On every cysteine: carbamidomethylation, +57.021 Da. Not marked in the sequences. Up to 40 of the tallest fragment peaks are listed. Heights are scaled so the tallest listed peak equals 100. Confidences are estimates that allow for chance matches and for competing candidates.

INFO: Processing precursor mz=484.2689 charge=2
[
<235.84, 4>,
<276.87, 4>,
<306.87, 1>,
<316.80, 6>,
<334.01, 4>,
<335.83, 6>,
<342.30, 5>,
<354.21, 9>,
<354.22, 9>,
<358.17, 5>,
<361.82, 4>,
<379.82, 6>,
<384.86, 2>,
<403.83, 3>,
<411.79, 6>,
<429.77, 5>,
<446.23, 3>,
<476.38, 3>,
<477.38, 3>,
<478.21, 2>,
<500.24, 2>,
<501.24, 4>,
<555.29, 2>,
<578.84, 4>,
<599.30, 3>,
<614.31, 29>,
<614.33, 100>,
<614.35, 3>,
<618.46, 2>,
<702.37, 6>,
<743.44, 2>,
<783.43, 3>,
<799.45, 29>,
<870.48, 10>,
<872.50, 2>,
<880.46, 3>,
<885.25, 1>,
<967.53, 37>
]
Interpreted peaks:
y4	446.23
y6	614.33
y8	799.45
y9	870.48
b4	354.22
y3-NH3	358.17
y5-NH3	500.24
prec	967.53
Candidates, best first: {"PAGKPAAEAR": "favoured, 65%", "something unlisted": "outside chance, 35%"}

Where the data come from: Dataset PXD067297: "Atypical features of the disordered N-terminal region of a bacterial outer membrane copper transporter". Sample source (organism): Caulobacter vibrioides NA1000. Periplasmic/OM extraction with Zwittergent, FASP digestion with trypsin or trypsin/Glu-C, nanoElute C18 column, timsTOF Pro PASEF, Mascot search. Conditions of this sample: strain: NA1000; medium: PYE. Peptides were generated by digestion with trypsin. Analysis was carried out on timsTOF Pro.